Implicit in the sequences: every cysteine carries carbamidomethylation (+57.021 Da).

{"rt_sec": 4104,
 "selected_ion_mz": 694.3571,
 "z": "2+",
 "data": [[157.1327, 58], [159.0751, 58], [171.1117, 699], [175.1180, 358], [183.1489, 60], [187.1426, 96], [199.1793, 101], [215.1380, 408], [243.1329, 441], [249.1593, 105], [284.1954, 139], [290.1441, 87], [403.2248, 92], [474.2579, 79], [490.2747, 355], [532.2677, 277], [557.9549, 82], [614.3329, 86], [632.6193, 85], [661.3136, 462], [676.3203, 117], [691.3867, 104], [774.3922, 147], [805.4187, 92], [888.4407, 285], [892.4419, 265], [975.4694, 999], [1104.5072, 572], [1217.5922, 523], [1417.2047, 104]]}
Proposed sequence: AVLESNLEEIDR
How sure: secure, 99%
Elemental formula: C58H98N16O23
Calculated mass: 1386.6991 Da
Mass error: +0.4 ppm
Intensity explained: 75%
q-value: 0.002
Peaks accounted for: b2 = 171.1117 | y1 = 175.1180 | int(LE-28) = 215.1380 | int(LE) = 243.1329 | b3 = 284.1954 | y2 = 290.1441 | y3 = 403.2248 | y4 = 532.2677 | y5 = 661.3136 | y6 = 774.3922 | y7 = 888.4407 | y8 = 975.4694 | y9 = 1104.5072 | y10 = 1217.5922

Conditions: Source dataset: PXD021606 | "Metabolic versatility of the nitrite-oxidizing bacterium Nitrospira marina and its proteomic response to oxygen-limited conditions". This sample is of Nitrospira marina Nb-295 origin. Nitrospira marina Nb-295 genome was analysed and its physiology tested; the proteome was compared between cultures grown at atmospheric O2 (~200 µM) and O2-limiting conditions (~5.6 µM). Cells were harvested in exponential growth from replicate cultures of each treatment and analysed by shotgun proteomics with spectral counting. The sample: strain: Nb-295; material: cells. The proteins were cleaved with trypsin. Acquisition was done on Q Exactive.